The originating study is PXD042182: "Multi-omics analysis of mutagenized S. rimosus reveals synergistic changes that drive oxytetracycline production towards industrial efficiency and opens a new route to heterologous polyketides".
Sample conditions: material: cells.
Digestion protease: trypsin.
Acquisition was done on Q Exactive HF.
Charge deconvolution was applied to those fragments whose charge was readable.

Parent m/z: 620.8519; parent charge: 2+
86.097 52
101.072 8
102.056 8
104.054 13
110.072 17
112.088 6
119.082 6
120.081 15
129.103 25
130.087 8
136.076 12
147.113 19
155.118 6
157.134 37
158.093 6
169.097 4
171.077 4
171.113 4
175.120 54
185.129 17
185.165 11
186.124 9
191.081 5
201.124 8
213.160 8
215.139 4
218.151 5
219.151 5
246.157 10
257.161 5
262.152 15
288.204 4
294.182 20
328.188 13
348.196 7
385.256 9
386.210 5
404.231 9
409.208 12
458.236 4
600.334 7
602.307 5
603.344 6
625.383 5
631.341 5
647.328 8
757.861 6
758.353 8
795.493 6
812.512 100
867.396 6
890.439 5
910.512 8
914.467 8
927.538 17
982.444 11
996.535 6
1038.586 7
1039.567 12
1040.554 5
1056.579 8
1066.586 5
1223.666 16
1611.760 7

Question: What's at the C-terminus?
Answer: Arginine (R)

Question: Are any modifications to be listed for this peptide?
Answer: Negative.

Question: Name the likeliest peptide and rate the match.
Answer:
1. AIEDGLTRPIR, near certain

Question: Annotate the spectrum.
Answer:
mz,ion
86.097,immonium L/I
102.056,immonium E
112.088,immonium R-NH3
157.134,a2
158.093,y1-NH3
171.113,int. GL
175.120,y1
185.129,b2
215.139,int. LT
288.204,y2
385.256,y3
625.383,y5-NH3
812.512,y7
910.512,y8-NH3
927.538,y8
1056.579,y9
1066.586,b10

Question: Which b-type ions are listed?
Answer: b2 and b10.